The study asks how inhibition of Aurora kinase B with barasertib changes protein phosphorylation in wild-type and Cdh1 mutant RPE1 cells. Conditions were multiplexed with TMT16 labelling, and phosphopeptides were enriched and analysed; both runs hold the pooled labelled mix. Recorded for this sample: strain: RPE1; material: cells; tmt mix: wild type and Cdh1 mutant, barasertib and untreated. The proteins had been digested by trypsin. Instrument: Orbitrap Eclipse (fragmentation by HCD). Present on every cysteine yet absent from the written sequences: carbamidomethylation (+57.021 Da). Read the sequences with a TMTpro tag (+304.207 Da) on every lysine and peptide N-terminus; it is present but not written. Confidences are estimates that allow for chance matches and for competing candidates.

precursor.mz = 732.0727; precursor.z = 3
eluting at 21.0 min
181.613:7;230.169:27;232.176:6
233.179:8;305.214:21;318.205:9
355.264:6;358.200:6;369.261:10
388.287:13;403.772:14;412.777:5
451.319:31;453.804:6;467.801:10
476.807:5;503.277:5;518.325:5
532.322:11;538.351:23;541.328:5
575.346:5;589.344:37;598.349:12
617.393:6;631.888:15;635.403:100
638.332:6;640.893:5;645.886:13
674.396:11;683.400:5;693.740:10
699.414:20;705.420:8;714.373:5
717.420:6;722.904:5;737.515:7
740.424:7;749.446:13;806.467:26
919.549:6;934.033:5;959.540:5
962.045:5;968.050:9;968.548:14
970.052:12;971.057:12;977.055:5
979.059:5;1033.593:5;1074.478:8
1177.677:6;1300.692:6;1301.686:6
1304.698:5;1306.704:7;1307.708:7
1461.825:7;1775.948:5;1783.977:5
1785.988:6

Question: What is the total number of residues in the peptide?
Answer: 11 residues long.

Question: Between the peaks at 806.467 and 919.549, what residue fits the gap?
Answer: Gap: 113.082 | Match: leucine or isoleucine (L/I) | Residue mass: 113.084

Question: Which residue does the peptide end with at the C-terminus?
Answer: Lysine, i.e. K.

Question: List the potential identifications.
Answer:
1. KS[+79.9663]QENLGNPSK: 99%

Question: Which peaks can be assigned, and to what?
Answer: 451.319 y1; 538.351 y2; 635.403 y3; 318.205 y3^2; 749.446 y4; 806.467 y5; 919.549 y6; 1033.593 y7; 737.515 b1; 369.261 b1^2; 638.332 b5^2; 617.393 y3-H2O; 403.772 b2-H3PO4^2; 467.801 b3-H3PO4^2; 532.322 b4-H3PO4^2; 1177.677 b5-H3PO4; 589.344 b5-H3PO4^2; 645.886 b6-H3PO4^2; 674.396 b7-H3PO4^2; 714.373 b7-H2O^2; 1461.825 b8-H3PO4; 699.414 parent-H3PO4^3; 305.214 whole tag

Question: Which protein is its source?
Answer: Protein FAM234A (FAM234A, Q9H0X4), residues 20 to 30.

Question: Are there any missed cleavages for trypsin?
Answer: 1, C-terminal to K1.